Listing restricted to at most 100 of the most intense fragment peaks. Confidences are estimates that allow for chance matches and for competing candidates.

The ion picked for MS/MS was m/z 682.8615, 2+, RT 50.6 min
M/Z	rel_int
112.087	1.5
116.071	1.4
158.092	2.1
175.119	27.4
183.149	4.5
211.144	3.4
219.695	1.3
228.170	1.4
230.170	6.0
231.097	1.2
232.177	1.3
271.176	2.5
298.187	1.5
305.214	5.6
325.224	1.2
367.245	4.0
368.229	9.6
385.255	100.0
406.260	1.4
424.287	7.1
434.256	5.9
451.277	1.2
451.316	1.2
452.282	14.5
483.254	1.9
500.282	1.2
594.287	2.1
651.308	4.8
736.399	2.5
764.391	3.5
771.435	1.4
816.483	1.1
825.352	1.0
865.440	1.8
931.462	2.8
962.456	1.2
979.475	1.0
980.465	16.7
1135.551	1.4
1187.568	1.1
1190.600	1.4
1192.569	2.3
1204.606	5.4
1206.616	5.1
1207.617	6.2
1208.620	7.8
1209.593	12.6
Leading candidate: [TMTpro]-EC[Carbamidomethyl]GITDPLR [99%]
Mods: a TMTpro tag on the N-terminus and carbamidomethylation on C2
Chemical formula: C51[13C]7H98N14[15N]2O19S
Bond coverage: 7 of 8
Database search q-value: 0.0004
Neutral mass: 1363.708 Da
Stretches of unproven order: P7-L8
Annotation:
* 385.26 = y3
* 175.12 = y1
* 980.47 = b6
* 368.23 = y3-NH3
* 434.26 = b1
* 305.21 = tag ion
* 651.31 = b3
* 183.15 = internal-PL-CO
* 367.25 = y3-H2O
* 764.39 = b4
* 211.14 = internal-PL
* 931.46 = y8
* 271.18 = y2-NH3
* 736.40 = a4
* 158.09 = y1-NH3
* 594.29 = b2
* 483.25 = y4-NH3
* 865.44 = b5
* 112.09 = R-NH3 immonium
* 406.26 = a1
* 1190.60 = b8
* 771.44 = y7
* 962.46 = b6-H2O
* 500.28 = y4

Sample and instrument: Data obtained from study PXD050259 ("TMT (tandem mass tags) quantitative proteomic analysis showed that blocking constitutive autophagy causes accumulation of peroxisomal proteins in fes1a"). Origin (species): Arabidopsis thaliana. The sample: material: seedlings; medium: MS solid medium. Proteins were digested with trypsin. Instrument: Q Exactive HF, HCD.